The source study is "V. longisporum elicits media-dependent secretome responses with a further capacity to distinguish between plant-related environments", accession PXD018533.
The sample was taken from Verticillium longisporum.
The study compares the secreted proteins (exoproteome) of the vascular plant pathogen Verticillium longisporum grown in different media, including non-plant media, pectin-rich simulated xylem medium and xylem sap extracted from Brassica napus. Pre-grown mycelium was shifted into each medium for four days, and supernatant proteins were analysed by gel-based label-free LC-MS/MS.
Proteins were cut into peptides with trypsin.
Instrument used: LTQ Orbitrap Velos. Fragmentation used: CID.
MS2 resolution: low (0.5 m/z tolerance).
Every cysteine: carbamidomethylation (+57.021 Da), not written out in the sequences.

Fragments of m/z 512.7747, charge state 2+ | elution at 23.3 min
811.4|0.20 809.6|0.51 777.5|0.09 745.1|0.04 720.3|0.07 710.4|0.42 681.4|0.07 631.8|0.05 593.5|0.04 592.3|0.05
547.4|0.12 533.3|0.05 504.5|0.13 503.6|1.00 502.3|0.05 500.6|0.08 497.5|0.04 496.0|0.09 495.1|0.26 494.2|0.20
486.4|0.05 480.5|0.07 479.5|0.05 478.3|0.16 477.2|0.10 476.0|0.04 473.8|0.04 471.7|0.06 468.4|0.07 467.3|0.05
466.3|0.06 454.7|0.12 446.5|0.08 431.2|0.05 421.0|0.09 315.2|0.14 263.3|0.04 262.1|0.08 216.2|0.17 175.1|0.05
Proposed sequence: SQVYTALSR (near certain)
Modifications: none
Elemental formula: C44H73N13O15
Calculated monoisotopic mass: 1023.5349 Da
Bonds covered: 6 of 8
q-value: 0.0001
Marked peaks:
811.4|0.20 [unknown] 809.6|0.51 [y7] 777.5|0.09 [unknown] 745.1|0.04 [unknown] 720.3|0.07 [unknown] 710.4|0.42 [y6] 681.4|0.07 [unknown] 631.8|0.05 [unknown] 593.5|0.04 [unknown] 592.3|0.05 [unknown]
547.4|0.12 [y5] 533.3|0.05 [unknown] 504.5|0.13 [unknown] 503.6|1.00 [parent-H2O++] 502.3|0.05 [unknown] 500.6|0.08 [unknown] 497.5|0.04 [unknown] 496.0|0.09 [unknown] 495.1|0.26 [unknown] 494.2|0.20 [unknown]
486.4|0.05 [unknown] 480.5|0.07 [unknown] 479.5|0.05 [b4 isotope] 478.3|0.16 [b4] 477.2|0.10 [unknown] 476.0|0.04 [unknown] 473.8|0.04 [unknown] 471.7|0.06 [unknown] 468.4|0.07 [unknown] 467.3|0.05 [unknown]
466.3|0.06 [unknown] 454.7|0.12 [unknown] 446.5|0.08 [y4] 431.2|0.05 [unknown] 421.0|0.09 [unknown] 315.2|0.14 [b3] 263.3|0.04 [unknown] 262.1|0.08 [y2] 216.2|0.17 [b2] 175.1|0.05 [y1]